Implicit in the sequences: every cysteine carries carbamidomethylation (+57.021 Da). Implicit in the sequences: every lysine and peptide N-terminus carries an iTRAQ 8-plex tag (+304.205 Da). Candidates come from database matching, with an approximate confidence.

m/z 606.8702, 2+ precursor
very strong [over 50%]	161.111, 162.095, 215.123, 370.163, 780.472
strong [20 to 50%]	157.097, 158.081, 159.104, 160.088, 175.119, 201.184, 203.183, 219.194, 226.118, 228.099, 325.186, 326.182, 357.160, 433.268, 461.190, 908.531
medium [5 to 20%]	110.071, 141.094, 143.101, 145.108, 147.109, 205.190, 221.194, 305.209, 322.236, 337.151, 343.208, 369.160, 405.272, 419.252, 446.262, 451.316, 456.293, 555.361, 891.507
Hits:
#1 QPQVLPAR, 99%
Modified residues: only the fixed ones; Chemical formula: C47[13C]7H93N16[15N]O14; Calculated mass: 1211.7293 Da; Precursor mass error: -2.9 ppm; Share of listed intensity explained: 24%; Protein match: Uncharacterized protein (PHATRDRAFT_34096, B7FUQ4); Protein positions: 419-426; Protein's organism: Phaeodactylum tricornutum; Order taken from the database: P2-Q3, P6-A7
Peak assignments:
y1 175.119
internal PQV 325.186
y3-NH3 326.182
y3 343.208
a1 405.272
b1 433.268
y4 456.293
y5 555.361
y7 780.472

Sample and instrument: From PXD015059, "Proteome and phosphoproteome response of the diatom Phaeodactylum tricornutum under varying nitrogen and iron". The sample was sourced from Phaeodactylum tricornutum. Sample conditions: material: cells. The proteins had been digested by trypsin. Acquisition was done on LTQ Orbitrap Velos.